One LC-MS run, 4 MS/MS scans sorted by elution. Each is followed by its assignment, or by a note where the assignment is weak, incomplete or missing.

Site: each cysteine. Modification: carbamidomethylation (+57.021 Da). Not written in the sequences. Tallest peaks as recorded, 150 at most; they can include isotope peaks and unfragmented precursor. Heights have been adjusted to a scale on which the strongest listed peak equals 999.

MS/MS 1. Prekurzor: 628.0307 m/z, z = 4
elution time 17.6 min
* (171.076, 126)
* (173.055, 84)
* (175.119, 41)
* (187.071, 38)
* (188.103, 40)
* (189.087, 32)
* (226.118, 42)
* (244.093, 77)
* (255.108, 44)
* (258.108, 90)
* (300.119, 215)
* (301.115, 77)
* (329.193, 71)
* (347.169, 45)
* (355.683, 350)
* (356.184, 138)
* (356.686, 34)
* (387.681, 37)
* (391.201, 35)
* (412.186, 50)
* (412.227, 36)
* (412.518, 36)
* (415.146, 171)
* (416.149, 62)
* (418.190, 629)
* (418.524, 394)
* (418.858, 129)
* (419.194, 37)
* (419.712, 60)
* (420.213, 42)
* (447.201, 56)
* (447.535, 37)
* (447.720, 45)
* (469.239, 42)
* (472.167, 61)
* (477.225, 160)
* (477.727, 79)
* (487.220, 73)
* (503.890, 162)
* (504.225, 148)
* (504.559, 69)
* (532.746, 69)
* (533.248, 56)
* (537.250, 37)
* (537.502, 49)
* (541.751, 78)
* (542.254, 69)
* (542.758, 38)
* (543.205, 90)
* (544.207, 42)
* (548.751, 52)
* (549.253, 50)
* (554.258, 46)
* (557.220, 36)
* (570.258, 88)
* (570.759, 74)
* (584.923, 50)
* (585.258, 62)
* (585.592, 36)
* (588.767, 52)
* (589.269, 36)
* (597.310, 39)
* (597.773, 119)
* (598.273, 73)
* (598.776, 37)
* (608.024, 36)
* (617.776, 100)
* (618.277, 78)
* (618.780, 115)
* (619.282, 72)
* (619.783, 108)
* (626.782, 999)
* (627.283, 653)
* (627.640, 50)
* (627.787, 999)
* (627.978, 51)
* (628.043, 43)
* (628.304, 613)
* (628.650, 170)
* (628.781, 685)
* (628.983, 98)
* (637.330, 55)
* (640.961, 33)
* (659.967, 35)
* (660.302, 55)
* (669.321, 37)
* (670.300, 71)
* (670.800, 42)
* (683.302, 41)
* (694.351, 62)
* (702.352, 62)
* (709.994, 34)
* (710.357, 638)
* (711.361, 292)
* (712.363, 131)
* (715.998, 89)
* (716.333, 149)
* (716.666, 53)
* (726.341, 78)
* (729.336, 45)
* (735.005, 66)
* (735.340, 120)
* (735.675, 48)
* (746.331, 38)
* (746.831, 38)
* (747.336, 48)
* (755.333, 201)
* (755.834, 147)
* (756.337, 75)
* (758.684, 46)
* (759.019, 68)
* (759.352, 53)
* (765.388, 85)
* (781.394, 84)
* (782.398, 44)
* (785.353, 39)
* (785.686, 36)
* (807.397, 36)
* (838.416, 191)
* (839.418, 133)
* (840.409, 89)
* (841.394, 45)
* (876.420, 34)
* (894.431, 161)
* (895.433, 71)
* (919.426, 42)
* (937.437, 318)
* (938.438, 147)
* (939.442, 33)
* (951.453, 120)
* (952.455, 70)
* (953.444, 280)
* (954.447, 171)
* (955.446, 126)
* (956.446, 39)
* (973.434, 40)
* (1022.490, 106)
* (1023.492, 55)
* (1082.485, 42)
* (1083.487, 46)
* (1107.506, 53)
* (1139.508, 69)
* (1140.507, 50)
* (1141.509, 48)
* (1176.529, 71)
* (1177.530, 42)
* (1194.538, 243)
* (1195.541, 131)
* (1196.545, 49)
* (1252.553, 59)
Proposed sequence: GDAGPAGPKGEP(+15.99)GSP(+15.99)GENGAP(+15.99)GQM(+15.99)GPR (0.40)
Neutral mass: 2508.094 Da
Fragment annotation: 173.055 b2; 175.119 y1; 244.093 b3; 301.115 b4; 329.193 y3; 355.683 y7-CH4SO(2+); 356.184 y7-CH4SO(2+)+i; 356.686 y7-CH4SO(2+)+2i; 387.681 y7(2+); 412.227 y4-CH4SO; 554.258 b13(2+); 588.767 b14-H2O(2+); 589.269 b14-H2O(2+)+i; 597.310 y6-CH4SO; 597.773 b14(2+); 598.273 b14(2+)+i; 598.776 b14(2+)+2i; 710.357 y7-CH4SO; 711.361 y7-CH4SO+i; 712.363 y7-CH4SO+2i; 781.394 y8-CH4SO; 782.398 y8-CH4SO+i; 838.416 y9-CH4SO; 839.418 y9-CH4SO+i; 919.426 b11-H2O; 937.437 b11; 938.438 b11+i; 939.442 b11+2i; 952.455 y10-CH4SO; 1107.506 b13; 1176.529 b14-H2O; 1177.530 b14-H2O+i; 1194.538 b14; 1195.541 b14+i; 1196.545 b14+2i

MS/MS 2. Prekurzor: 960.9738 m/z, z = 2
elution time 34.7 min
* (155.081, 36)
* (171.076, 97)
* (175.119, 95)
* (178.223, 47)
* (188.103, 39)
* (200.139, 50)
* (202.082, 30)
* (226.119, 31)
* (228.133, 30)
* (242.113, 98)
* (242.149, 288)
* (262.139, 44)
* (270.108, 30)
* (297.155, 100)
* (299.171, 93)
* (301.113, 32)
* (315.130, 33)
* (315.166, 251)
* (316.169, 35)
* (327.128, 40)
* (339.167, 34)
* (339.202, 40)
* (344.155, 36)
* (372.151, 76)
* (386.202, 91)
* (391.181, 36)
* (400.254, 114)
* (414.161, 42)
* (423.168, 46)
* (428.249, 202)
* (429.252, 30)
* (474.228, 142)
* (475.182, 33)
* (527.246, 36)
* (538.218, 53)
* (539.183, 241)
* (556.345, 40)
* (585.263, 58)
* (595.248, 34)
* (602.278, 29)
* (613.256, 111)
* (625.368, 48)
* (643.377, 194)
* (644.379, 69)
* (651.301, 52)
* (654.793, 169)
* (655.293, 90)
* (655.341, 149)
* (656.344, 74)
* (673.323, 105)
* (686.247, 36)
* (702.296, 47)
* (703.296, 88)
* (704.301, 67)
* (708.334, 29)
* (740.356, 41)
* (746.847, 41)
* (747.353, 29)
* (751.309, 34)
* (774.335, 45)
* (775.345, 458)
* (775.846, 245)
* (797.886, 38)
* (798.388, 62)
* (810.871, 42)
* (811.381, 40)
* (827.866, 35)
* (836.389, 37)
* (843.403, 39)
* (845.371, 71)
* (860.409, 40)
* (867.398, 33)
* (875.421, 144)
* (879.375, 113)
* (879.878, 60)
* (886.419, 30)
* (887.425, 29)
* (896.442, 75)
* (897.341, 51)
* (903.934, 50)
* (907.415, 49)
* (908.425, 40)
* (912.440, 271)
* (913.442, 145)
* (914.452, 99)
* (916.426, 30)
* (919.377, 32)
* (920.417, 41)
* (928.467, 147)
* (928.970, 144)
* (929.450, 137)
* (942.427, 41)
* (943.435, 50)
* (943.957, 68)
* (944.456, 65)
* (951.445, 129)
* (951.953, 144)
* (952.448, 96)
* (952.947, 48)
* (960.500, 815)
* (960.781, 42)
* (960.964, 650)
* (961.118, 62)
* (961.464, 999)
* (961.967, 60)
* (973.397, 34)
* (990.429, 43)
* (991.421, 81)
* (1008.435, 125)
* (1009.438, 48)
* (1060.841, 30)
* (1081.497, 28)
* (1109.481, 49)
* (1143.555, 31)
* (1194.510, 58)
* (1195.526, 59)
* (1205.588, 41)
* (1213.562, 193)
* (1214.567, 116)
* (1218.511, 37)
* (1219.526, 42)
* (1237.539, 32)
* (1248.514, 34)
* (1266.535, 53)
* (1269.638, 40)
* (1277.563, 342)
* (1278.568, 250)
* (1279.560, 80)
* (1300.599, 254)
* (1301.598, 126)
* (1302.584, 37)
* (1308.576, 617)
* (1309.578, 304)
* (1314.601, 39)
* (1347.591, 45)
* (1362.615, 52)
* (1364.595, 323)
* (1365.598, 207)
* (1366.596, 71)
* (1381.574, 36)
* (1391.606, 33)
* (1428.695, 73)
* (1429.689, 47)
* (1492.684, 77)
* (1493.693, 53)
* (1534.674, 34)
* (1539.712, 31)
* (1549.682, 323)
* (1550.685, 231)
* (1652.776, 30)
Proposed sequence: ISNLKSPASDQQLM(+15.99)EDK at M+1 (0.99)
Elemental formula: C79H134N22O31S | Neutral mass: 1919.933 Da (M+1 peak)
Fragment annotation: 262.139 y2; 297.155 b3-H2O; 315.166 b3; 316.169 b3+i; 372.151 int. DQQ; 391.181 y3; 400.254 a4; 428.249 b4; 429.252 b4+i; 538.218 y4; 556.345 b5; 625.368 b6-H2O; 643.377 b6; 644.379 b6+i; 651.301 y5; 746.847 y13(2+); 747.353 y13(2+)+i; 860.409 y15(2+); 903.934 y16(2+); 907.415 y7; 908.425 y7+i; 928.467 precursor-CH4SO(2+); 928.970 precursor-CH4SO(2+)+i; 1109.481 y9; 1213.562 y11-CH4SO; 1214.567 y11-CH4SO+i; 1269.638 b12; 1277.563 y11; 1278.568 y11+i; 1300.599 y12-CH4SO; 1301.598 y12-CH4SO+i; 1364.595 y12; 1365.598 y12+i; 1366.596 y12+2i; 1428.695 y13-CH4SO; 1429.689 y13-CH4SO+i; 1492.684 y13; 1493.693 y13+i

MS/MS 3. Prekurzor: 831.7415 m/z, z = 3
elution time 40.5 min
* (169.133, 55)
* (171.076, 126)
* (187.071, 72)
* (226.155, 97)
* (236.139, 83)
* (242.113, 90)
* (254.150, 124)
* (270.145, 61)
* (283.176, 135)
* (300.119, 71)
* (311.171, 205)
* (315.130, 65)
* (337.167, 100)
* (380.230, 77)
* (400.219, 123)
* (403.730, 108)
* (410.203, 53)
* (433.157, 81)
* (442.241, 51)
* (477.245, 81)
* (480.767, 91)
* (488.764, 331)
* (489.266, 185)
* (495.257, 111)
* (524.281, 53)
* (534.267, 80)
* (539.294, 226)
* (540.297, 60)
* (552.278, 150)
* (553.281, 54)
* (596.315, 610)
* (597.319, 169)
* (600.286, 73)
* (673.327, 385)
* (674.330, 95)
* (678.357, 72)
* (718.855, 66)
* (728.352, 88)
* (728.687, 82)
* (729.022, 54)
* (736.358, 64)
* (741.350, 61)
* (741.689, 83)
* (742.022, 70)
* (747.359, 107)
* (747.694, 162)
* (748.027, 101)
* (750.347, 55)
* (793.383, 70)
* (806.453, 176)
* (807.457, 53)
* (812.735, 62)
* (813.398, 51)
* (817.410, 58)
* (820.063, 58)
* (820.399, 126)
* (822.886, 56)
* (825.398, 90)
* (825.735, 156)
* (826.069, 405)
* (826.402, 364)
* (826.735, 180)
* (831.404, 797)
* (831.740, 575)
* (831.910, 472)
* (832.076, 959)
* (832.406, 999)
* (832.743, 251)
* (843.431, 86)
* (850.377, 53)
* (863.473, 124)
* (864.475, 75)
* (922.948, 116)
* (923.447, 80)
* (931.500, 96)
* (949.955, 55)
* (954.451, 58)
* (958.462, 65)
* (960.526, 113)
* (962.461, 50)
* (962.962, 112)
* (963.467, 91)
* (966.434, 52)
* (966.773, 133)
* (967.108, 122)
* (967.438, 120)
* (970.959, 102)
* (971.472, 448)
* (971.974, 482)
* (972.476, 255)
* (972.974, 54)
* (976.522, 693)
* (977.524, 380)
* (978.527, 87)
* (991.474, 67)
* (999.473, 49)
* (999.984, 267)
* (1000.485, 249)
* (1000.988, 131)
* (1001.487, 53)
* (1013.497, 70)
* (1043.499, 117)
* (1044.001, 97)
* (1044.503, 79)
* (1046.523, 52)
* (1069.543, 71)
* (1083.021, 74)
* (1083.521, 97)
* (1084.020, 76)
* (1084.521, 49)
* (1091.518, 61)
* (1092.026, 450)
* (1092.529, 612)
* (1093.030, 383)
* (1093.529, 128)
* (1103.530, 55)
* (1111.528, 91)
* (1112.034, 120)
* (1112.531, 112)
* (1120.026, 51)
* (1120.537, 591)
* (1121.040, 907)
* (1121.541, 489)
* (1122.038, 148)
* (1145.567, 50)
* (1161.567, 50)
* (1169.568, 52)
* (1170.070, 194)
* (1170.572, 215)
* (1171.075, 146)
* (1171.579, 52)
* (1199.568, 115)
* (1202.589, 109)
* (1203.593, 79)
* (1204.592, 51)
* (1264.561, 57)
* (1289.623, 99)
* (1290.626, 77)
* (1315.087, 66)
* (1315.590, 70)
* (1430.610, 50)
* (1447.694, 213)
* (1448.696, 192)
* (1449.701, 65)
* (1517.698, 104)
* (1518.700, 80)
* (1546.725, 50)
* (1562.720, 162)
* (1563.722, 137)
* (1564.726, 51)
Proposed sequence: GPVGPSGPP(+15.99)GKDGTSGH(+15.99)P(+15.99)GPIGPP(+15.99)GPR (0.40)
Neutral mass: 2492.203 Da
Fragment annotation: 171.076 int. P(+15.99)G; 226.155 a3; 236.139 b3-H2O; 242.113 int. GPS; 254.150 b3; 283.176 a4; 311.171 b4; 403.730 y8(2+); 442.241 y4; 477.245 b6-H2O; 488.764 y10(2+); 489.266 y10(2+)+i; 495.257 b6; 524.281 a7; 534.267 b7-H2O; 539.294 y5; 540.297 y5+i; 552.278 b7; 553.281 b7+i; 596.315 y6; 597.319 y6+i; 747.359 y24(3+); 747.694 y24(3+)+i; 748.027 y24(3+)+2i; 750.347 b17-H2O(2+); 806.453 y8; 807.457 y8+i; 812.735 y26(3+); 825.735 precursor-H2O(3+); 826.069 precursor-NH3(3+); 826.402 precursor-NH3(3+)+i; 826.735 precursor-NH3(3+)+2i; 831.740 precursor(3+); 832.076 precursor(3+)+i; 832.406 precursor(3+)+2i; 832.743 precursor(3+)+3i; 863.473 y9; 864.475 y9+i; 922.948 y19(2+); 923.447 y19(2+)+i; 962.461 y20-H2O(2+); 962.962 y20-NH3(2+); 963.467 y20-NH3(2+)+i; 971.472 y20(2+); 971.974 y20(2+)+i; 972.476 y20(2+)+2i; 972.974 y20(2+)+3i; 976.522 y10; 977.524 y10+i; 978.527 y10+2i; 991.474 y21-NH3(2+); 999.984 y21(2+); 1000.485 y21(2+)+i; 1000.988 y21(2+)+2i; 1001.487 y21(2+)+3i; 1043.499 y22(2+); 1044.001 y22(2+)+i; 1044.503 y22(2+)+2i; 1083.021 b24(2+); 1083.521 b24(2+)+i; 1084.020 b24(2+)+2i; 1084.521 b24(2+)+3i; 1092.026 y23(2+); 1092.529 y23(2+)+i; 1093.030 y23(2+)+2i; 1093.529 y23(2+)+3i; 1111.528 b25(2+); 1112.034 b25(2+)+i; 1112.531 b25(2+)+2i; 1120.537 y24(2+); 1121.040 y24(2+)+i; 1121.541 y24(2+)+2i; 1122.038 y24(2+)+3i; 1161.567 y25-NH3(2+); 1169.568 y12-NH3; 1170.070 y25(2+); 1170.572 y25(2+)+i; 1171.075 y25(2+)+2i; 1171.579 y25(2+)+3i; 1202.589 b14-H2O; 1203.593 b14-H2O+i; 1204.592 b14-H2O+2i; 1289.623 b15-H2O; 1290.626 b15-H2O+i; 1517.698 b17; 1518.700 b17+i; 1546.725 y16

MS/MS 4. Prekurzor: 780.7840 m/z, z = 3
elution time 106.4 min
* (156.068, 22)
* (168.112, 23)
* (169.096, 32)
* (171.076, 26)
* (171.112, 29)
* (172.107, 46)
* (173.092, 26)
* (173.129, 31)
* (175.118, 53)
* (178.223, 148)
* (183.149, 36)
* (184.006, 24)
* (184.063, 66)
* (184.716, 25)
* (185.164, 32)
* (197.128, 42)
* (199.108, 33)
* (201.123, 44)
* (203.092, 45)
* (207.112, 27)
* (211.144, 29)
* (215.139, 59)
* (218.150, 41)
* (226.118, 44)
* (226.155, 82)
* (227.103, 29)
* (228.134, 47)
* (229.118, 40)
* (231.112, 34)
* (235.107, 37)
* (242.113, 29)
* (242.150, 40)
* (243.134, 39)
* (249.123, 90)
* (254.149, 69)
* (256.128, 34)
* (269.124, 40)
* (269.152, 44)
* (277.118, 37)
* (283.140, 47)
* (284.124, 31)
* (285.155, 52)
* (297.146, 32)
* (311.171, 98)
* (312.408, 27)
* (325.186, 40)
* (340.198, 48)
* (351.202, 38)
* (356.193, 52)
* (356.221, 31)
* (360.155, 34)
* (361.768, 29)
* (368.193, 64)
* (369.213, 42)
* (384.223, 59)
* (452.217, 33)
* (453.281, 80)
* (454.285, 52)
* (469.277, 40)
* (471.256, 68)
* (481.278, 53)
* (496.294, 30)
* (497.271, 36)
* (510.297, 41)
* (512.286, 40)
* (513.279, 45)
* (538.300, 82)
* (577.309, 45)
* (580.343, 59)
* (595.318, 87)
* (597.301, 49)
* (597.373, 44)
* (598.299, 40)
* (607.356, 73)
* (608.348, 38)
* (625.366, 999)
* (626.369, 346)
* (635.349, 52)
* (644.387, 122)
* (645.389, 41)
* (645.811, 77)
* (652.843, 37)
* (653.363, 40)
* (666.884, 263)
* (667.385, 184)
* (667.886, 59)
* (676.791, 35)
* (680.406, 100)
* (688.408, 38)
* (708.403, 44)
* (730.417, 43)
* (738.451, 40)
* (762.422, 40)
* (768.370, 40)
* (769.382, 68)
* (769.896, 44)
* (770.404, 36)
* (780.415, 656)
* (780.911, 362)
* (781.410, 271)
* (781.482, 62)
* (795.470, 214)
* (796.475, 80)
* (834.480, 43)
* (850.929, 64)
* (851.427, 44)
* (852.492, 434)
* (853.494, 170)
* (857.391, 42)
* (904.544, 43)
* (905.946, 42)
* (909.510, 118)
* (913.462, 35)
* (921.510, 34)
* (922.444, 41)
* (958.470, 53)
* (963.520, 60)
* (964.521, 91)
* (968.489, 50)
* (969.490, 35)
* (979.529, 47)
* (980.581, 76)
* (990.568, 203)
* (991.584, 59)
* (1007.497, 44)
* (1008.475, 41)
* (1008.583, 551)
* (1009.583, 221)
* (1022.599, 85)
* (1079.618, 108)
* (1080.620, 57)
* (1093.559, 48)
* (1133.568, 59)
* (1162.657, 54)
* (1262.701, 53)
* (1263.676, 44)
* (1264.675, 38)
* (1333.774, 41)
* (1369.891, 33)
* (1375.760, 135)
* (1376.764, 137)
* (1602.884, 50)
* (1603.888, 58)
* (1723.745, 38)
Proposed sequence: AGLGGLGVGGLGVPGVGGLGGIPPAAAAK (0.99)
Elemental formula: C105H178N30O30 | Neutral mass: 2339.330 Da | Cleavage: one end was not made by the enzyme
Fragment annotation: 169.096 int. PA; 171.112 int. GL; 183.149 int. IP-CO; 197.128 int. VP; 201.123 y2-NH3; 211.144 int. IP; 218.150 y2; 228.134 int. GLG; 242.150 b3; 254.149 int. GVP; 285.155 int. GLGG; 311.171 int. GVPG; 325.186 int. GGIP; 356.193 b5; 368.193 int. PGVGG; 469.277 b6; 481.278 int. PGVGGL; 597.373 a8; 607.356 b8-H2O; 625.366 b8; 626.369 b8+i; 666.884 y16(2+); 667.385 y16(2+)+i; 667.886 y16(2+)+2i; 738.451 y8; 795.470 y9; 796.475 y9+i; 834.480 b11-H2O; 852.492 b11; 853.494 b11+i; 909.510 b12; 980.581 a13; 990.568 b13-H2O; 1008.583 b13; 1009.583 b13+i; 1022.599 y12; 1079.618 y13; 1080.620 y13+i; 1162.657 b15; 1375.760 b18; 1376.764 b18+i; 1602.884 b21; 1603.888 b21+i

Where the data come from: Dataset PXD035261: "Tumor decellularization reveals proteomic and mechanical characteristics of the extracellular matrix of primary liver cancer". The material is from Homo sapiens. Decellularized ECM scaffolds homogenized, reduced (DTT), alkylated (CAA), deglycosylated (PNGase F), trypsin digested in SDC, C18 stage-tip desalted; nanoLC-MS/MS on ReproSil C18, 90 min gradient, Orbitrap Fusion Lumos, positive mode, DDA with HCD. The digest was prepared with trypsin. Acquisition details: instrument Orbitrap Fusion Lumos, fragmentation HCD.